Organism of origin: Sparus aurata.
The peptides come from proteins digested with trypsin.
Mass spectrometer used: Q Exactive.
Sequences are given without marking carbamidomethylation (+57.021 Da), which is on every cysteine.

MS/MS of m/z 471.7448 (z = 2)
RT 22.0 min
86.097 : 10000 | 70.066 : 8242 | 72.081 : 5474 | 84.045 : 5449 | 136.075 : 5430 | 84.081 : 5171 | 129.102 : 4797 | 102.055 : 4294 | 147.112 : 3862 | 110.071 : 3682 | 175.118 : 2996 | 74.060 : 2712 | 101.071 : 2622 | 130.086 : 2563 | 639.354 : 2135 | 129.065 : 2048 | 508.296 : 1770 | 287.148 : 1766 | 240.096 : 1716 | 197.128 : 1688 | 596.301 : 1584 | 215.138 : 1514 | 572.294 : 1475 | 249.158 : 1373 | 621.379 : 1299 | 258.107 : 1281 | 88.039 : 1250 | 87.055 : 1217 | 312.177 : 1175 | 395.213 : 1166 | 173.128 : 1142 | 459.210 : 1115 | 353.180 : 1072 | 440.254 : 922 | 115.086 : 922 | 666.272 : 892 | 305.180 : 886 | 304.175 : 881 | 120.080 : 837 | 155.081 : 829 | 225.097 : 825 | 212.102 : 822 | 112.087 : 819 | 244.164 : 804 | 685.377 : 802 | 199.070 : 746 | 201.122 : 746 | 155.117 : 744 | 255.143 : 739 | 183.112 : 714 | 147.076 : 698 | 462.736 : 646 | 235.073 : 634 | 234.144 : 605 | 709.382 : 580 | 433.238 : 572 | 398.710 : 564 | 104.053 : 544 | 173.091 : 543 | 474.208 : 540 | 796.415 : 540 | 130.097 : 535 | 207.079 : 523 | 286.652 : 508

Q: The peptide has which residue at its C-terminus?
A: R, that is, arginine.

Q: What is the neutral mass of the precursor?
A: In daltons, 941.475, from (m/z − 1.00728) × 2.

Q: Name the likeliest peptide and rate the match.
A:
1. EQILM(ox)HR (0.99)

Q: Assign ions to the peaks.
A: E-H2O immonium = 84.05, L/I immonium = 86.10, Q immonium = 101.07, a1 = 102.06, M immonium = 104.05, H immonium = 110.07, R-NH3 immonium = 112.09, y1 = 175.12, b2-H2O = 240.10, b2 = 258.11, y4^2 = 286.65, y2 = 312.18, b3-H2O = 353.18, y3-CH4SO = 395.21, y6-NH3^2 = 398.71, y3 = 459.21, precursor-H2O^2 = 462.74, y4-CH4SO = 508.30, y4 = 572.29, y5-CH4SO = 621.38, y5 = 685.38, y6-NH3 = 796.42

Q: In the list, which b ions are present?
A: b2.

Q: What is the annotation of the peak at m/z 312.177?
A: The peak at m/z 312.177 is assigned to y2, which represents the last 2 residues (HR), charge 1+.

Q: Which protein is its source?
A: Cytosolic non-specific dipeptidase (CNDP2, A0A671W6L7), residues 302 to 308.